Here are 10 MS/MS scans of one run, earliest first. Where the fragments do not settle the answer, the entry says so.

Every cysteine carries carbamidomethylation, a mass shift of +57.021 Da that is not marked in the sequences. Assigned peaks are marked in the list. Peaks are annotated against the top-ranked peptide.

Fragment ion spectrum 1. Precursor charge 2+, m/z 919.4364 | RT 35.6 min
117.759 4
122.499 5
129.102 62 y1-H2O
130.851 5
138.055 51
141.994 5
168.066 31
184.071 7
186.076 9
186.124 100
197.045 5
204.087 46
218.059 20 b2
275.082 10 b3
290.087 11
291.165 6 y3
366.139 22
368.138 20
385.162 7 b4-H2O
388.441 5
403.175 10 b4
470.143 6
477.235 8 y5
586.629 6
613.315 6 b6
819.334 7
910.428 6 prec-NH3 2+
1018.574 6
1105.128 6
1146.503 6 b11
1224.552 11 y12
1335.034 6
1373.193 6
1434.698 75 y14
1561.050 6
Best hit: GCGKPITEESSTLGEGSK selected as M+1 (confidence 90%)
Chemical formula: C74H125N21O31S
Theoretical neutral mass: 1835.8571 Da
Observed mass: 1836.858 Da (M+1 peak)

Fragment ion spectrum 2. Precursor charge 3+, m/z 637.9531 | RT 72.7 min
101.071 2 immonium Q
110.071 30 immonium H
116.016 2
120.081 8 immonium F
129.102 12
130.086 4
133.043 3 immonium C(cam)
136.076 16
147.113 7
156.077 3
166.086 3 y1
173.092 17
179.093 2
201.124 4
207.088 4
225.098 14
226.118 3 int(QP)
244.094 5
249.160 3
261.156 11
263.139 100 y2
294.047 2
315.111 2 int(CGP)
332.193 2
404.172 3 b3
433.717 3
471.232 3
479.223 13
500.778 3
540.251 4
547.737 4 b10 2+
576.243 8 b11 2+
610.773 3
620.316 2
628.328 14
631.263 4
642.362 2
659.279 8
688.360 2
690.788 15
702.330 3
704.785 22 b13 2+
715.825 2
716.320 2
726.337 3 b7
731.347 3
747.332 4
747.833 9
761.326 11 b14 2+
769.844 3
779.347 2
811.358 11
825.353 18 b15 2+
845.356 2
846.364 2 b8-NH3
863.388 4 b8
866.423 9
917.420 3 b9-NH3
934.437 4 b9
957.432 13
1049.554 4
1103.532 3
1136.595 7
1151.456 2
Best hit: SRCPPGAHACGPCLQPF (confidence 99%)
Chemical formula: C80H122N26O23S3
Theoretical neutral mass: 1910.8338 Da
Observed mass: 1910.837 Da
Peptide ends: one end was not made by the enzyme

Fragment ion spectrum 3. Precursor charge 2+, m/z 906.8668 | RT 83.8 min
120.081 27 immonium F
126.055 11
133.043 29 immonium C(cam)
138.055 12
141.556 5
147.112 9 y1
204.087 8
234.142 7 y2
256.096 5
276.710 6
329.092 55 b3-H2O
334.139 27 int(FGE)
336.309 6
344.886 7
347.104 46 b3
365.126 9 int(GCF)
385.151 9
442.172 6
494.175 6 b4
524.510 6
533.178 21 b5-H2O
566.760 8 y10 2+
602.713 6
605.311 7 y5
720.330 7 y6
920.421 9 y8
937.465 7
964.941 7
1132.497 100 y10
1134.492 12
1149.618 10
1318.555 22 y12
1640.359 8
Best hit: EGCFGEPDAEDEELSK selected as M+1 (confidence 99%)
Chemical formula: C74H110N18O33S
Theoretical neutral mass: 1810.7203 Da
Observed mass: 1811.719 Da (M+1 peak)

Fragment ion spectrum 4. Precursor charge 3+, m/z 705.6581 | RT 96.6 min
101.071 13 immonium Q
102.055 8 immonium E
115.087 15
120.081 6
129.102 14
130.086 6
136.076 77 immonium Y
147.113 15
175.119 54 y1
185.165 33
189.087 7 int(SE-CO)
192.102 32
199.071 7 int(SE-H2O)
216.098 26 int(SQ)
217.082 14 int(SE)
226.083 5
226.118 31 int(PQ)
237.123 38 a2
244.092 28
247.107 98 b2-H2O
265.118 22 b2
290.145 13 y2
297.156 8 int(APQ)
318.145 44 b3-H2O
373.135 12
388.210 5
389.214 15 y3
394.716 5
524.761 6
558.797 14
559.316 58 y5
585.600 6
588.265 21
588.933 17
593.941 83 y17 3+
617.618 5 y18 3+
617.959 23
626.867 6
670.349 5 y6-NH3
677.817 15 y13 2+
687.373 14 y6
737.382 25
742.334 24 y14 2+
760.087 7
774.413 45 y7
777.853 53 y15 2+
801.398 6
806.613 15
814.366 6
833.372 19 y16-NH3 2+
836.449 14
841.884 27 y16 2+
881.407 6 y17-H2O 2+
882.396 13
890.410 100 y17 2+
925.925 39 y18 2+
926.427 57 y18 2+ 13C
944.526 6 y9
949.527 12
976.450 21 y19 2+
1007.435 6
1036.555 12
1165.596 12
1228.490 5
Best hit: YTAPQAEGDSEGLSQGLVDR and a sodium ion in place of a proton (+21.982 Da), position not fixed by the fragments (confidence 90%)
Observed mass: 2113.952 Da

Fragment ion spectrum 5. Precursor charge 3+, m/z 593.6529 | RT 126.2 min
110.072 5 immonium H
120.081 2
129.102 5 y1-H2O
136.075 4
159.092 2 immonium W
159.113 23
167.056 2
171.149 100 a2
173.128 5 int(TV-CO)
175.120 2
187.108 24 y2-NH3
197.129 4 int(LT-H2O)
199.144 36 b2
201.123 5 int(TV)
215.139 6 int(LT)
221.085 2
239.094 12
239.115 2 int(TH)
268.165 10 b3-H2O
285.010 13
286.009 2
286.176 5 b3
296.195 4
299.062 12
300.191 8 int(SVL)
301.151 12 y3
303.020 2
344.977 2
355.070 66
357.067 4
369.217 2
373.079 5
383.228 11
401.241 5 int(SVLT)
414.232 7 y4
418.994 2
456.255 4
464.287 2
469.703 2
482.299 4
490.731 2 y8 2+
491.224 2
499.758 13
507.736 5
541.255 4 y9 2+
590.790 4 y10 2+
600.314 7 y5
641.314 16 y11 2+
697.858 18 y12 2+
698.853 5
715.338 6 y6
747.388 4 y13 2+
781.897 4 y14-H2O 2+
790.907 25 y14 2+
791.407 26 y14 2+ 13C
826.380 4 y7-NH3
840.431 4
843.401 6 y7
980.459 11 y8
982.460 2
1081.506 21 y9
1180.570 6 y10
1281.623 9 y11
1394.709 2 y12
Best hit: VVSVLTVTHQDWLN[Ammonia-loss]GK (confidence 55%)
Observed mass: 1777.937 Da

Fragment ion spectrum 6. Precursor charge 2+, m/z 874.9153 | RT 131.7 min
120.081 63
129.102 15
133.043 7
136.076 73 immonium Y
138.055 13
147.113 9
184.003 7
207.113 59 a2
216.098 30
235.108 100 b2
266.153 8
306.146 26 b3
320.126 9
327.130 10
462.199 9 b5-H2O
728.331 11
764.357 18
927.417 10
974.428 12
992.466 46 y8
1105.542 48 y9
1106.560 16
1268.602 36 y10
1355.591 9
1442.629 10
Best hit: YAASSYLSLTSDQWR selected as M+1 (confidence 85%)
Chemical formula: C78H114N20O26
Theoretical neutral mass: 1746.8213 Da
Observed mass: 1747.816 Da (M+1 peak)

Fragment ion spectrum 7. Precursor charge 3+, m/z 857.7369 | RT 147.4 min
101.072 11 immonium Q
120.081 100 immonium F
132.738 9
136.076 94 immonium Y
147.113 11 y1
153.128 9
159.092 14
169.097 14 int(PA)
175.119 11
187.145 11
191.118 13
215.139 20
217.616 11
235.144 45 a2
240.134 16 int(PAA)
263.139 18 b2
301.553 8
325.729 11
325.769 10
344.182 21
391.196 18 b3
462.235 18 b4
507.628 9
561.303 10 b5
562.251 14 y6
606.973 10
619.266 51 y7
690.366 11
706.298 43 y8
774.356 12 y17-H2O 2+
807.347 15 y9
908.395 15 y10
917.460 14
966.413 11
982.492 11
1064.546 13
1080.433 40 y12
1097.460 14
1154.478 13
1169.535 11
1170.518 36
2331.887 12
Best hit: VYQAVTDDLPAAFVDGTTSGGDGDAK selected as M+1 (confidence 90%)
Chemical formula: C110H168N28O43
Theoretical neutral mass: 2569.1820 Da
Observed mass: 2570.189 Da (M+1 peak)

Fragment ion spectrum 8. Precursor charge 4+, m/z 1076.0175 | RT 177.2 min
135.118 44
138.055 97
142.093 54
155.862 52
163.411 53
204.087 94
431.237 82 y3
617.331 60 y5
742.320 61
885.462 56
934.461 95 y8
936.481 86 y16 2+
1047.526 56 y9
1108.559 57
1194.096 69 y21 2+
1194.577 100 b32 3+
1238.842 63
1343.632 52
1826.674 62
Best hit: MSDEIVHNLDGCEISLVGDDLDPERESLLLDTTSVQQR selected as M+2 (confidence 55%)
Observed mass: 4300.041 Da (M+2 peak)

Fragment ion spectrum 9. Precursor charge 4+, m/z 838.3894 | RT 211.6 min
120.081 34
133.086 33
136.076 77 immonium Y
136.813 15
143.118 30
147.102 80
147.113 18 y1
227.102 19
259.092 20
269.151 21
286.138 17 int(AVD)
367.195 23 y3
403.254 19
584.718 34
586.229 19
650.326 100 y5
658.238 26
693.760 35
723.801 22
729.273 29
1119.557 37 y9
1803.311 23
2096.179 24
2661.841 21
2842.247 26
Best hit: QPNCDDPETEEAALVAVDYINQNLPWGYK selected as M+1 (confidence 60%)
Observed mass: 3349.528 Da (M+1 peak)

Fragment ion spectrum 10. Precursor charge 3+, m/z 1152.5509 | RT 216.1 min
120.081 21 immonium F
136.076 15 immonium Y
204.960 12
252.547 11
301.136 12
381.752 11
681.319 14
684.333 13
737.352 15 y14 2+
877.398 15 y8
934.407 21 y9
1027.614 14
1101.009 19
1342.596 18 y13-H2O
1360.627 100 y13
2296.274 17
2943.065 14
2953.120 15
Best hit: TESSLNWLQDPAFVASAYIPESLGSLQGDDDK selected as M+2 (confidence 55%)
Observed mass: 3454.631 Da (M+2 peak)

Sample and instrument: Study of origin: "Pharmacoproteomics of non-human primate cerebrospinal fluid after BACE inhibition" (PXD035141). organism=Macaca mulatta. CSF (50 µL) digested with LysC and trypsin by FASP, desalted on C18 STAGE tips. 1 µg peptides on EASY-nLC 1000, 50 cm C18 column, 270 min gradient, Q Exactive, top 10 fragmentation, label-free quantification. Sample conditions: material: cerebrospinal fluid. The digestion used trypsin. For these measurements the instrument was Q Exactive and fragmentation was done by HCD.